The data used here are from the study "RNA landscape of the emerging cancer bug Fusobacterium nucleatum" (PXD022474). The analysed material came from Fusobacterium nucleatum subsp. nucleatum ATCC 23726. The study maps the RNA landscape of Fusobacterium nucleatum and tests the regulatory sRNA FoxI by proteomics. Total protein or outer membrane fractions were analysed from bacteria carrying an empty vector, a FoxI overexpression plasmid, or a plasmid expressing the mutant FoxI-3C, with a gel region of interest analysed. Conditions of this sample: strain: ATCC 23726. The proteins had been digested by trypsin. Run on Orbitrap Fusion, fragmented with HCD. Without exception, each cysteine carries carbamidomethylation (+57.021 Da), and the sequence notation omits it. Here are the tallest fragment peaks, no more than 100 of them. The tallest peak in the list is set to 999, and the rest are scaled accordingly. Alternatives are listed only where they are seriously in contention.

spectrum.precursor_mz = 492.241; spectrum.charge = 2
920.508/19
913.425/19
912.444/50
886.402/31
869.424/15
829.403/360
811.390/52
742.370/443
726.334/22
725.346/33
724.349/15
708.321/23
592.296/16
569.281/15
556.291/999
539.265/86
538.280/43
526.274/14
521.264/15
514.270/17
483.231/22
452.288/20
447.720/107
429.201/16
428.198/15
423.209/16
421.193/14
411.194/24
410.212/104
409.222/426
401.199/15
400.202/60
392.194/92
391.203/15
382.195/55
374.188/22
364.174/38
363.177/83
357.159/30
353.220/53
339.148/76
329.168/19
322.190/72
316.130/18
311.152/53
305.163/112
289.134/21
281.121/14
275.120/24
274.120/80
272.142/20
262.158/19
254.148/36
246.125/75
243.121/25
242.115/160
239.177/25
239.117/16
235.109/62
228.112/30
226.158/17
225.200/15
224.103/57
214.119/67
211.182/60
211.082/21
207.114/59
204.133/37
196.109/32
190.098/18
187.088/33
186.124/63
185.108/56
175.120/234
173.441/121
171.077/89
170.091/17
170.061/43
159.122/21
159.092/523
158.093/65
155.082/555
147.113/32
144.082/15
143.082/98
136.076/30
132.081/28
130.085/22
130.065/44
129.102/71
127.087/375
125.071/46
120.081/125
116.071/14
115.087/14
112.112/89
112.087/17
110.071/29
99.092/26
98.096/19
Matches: {"[Delta:H(2)C(2)]-AGSWFSFR": "75%"}
Neutral mass: 982.467 Da
Peak assignments:
ion	m/z
immonium R-NH3	112.087
immonium F	120.081
a(2)	127.087
b(2)	155.082
y(1)-NH3	158.093
immonium W	159.092
y(1)	175.120
int(FS-CO)	207.114
a(3)	214.119
b(3)-H2O	224.103
int(FS)	235.109
b(3)	242.115
int(SW-CO)	246.125
int(SW)	274.120
y(2)-NH3	305.163
y(2)	322.190
y(5)-NH3^2	363.177
y(3)-NH3	392.194
a(4)	400.202
y(3)	409.222
b(4)	428.198
y(4)-H2O	538.280
y(4)-NH3	539.265
y(4)	556.291
y(5)-NH3	725.346
y(5)	742.370
y(6)-H2O	811.390
y(6)	829.403